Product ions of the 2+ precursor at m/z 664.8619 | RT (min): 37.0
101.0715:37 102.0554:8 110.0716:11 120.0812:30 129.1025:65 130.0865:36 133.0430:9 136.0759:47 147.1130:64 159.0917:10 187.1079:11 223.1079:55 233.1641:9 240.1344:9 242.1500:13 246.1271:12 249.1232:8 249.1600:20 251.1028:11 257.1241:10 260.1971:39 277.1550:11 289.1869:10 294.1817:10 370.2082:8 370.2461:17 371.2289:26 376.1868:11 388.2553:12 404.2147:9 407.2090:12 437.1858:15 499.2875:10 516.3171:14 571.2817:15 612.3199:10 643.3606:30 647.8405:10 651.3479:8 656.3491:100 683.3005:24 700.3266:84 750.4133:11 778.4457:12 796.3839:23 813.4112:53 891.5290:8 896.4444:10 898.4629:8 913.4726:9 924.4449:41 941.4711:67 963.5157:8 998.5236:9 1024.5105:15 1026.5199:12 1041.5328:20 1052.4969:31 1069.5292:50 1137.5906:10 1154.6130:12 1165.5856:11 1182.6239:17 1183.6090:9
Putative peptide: [+43.0058]-RLEEELQQLK [0.55]
Ion assignments:
101.0715 37 immonium Q
102.0554 8 immonium E
110.0716 11 ?
120.0812 30 ?
129.1025 65 y1-H2O+
130.0865 36 y1-NH3+
133.0430 9 ?
136.0759 47 ?
147.1130 64 y1+
159.0917 10 ?
187.1079 11 ?
223.1079 55 ?
233.1641 9 ?
240.1344 9 ?
242.1500 13 internal-LQ
246.1271 12 ?
249.1232 8 ?
249.1600 20 ?
251.1028 11 ?
257.1241 10 internal-QQ
260.1971 39 y2+
277.1550 11 ?
289.1869 10 ?
294.1817 10 ?
370.2082 8 internal-LQQ
370.2461 17 y3-H2O+
371.2289 26 y3-NH3+
376.1868 11 ?
388.2553 12 y3+
404.2147 9 ?
407.2090 12 b6++
437.1858 15 ?
499.2875 10 y4-NH3+
516.3171 14 y4+
571.2817 15 b4+
612.3199 10 ?
643.3606 30 ?
647.8405 10 ?
651.3479 8 ?
656.3491 100 prec-NH3++
683.3005 24 b5-NH3+
700.3266 84 b5+
750.4133 11 ?
778.4457 12 ?
796.3839 23 b6-NH3+
813.4112 53 b6+
891.5290 8 ?
896.4444 10 ?
898.4629 8 ?
913.4726 9 a7+
924.4449 41 b7-NH3+
941.4711 67 b7+
963.5157 8 ?
998.5236 9 y8-H2O+
1024.5105 15 ?
1026.5199 12 ?
1041.5328 20 a8+
1052.4969 31 b8-NH3+
1069.5292 50 b8+
1137.5906 10 ?
1154.6130 12 ?
1165.5856 11 b9-NH3+
1182.6239 17 ?
1183.6090 9 ?

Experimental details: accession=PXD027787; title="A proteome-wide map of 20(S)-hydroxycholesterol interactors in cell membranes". The sample originates from Mus musculus. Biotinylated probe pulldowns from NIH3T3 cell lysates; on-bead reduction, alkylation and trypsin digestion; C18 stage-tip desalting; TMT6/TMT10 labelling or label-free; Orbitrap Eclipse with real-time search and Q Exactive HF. Sample conditions: strain: NIH3T3; material: cell lysate; extract: biotinylated 20(S)-hydroxycholesterol probe pulldown. Protease: trypsin. Fragmentation: HCD.